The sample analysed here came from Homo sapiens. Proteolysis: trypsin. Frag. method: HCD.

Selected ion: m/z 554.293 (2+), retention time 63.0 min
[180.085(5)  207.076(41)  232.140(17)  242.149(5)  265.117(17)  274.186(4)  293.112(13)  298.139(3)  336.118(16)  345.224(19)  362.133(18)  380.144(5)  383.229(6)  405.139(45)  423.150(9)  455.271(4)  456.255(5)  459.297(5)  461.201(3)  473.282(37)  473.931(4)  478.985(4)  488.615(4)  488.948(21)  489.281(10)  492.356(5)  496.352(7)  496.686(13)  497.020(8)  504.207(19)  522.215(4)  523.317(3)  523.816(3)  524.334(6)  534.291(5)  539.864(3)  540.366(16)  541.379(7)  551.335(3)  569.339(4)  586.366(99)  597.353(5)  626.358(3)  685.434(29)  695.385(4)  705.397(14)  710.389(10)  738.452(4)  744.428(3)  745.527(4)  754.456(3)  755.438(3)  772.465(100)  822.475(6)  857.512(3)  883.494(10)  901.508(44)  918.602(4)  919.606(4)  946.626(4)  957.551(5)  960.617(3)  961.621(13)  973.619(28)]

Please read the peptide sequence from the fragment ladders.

The precursor appears at m/z 554.293 with charge 2+; its neutral mass is 1106.571 Da.

Beginning at water plus a proton (19.018), read the y ions from the C-terminus:
y2 232.140: +213.122 = maybe G + R, or N + V; order not shown
y3 345.224: +113.084 = L/I
y4 473.282: +128.058 = Q
y5 586.366: +113.084 = L/I
y6 685.434: +99.068 = V
y7 772.465: +87.031 = S
y8 901.508: +129.043 = E
From the last y ion to the intact peptide (MH+): 206.07 = Y with the terminal +43.01

We read the b series from the N-terminus, starting from a proton (1.007):
b1 207.076: +206.069 = Y with the terminal +43.01
b2 336.118: +129.042 = E
b3 423.150: +87.032 = S
b4 522.215: +99.065 = V

Putting the steps together: (carb)-YESVLQL[gap 213.122]. This is not a full sequence. Leu and Ile weigh the same, so both are written L.

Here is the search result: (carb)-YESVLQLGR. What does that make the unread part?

Gap 213.122 -> GR (213.123)
Calculated mass 1106.572 Da; observed 1106.571 Da.

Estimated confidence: 99%
Marked peaks:
b1+: 207.08
y2+: 232.14
LQ internal: 242.15
b2+: 336.12
y3+: 345.22
b3-H2O+: 405.14
b3+: 423.15
y4-H2O+: 455.27
y4-NH3+: 456.26
y4+: 473.28
b4-H2O+: 504.21
b4+: 522.22
y5-NH3+: 569.34
y5+: 586.37
y6+: 685.43
y7-H2O+: 754.46
y7-NH3+: 755.44
y7+: 772.47
y8-H2O+: 883.49
y8+: 901.51